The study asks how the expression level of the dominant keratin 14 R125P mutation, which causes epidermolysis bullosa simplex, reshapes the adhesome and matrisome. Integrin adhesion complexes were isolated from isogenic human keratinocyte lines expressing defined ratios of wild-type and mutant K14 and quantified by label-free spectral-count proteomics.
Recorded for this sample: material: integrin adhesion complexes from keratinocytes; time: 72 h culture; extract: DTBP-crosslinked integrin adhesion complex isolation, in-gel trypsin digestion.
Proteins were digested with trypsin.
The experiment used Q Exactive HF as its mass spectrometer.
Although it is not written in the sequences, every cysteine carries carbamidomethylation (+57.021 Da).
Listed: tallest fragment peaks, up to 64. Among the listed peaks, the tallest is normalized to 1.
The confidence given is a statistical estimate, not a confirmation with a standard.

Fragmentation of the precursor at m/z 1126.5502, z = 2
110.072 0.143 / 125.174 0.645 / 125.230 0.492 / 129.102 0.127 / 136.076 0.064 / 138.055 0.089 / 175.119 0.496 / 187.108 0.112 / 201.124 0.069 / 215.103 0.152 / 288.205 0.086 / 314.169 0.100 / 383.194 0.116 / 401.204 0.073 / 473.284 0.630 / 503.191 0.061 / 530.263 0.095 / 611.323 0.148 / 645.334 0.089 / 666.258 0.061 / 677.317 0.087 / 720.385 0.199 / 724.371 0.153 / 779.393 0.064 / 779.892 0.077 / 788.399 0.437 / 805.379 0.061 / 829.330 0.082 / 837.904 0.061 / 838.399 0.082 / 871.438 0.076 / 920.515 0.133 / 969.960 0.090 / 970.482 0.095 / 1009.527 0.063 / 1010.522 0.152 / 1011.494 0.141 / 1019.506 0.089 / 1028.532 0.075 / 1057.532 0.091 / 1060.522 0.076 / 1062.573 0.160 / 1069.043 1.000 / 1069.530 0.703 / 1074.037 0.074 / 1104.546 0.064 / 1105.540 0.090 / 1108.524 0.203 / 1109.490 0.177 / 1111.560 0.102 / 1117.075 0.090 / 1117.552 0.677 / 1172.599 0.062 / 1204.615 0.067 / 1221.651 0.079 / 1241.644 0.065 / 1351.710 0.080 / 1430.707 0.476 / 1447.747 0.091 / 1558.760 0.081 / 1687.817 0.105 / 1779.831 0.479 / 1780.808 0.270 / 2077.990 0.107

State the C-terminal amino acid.
That is arginine (R).

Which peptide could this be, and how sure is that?
DVVSFEQPEFSVSRGDQVAR
Confidence: 99%

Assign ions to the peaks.
175.119 y1 | 187.108 a2 | 215.103 b2 | 314.169 b3 | 383.194 b4-H2O | 401.204 b4 | 473.284 y4 | 530.263 b5-H2O | 611.323 y11++ | 645.334 y6 | 677.317 b6 | 724.371 y13++ | 779.393 y14-H2O++ | 779.892 y14-NH3++ | 788.399 y14++ | 805.379 b7 | 871.438 y8-NH3 | 1019.506 y18++ | 1057.532 y10-NH3 | 1060.522 y19-NH3++ | 1069.043 y19++ | 1117.552 precursor-H2O++ | 1204.615 y11-NH3 | 1221.651 y11 | 1430.707 y13-NH3 | 1447.747 y13 | 1558.760 y14-NH3 | 1687.817 y15-NH3 | 1779.831 b16 | 2077.990 b19

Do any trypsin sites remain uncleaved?
The number of missed sites is 1: after R14.

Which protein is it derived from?
Integrin beta-4 (ITGB4, P16144), residues 990 to 1009.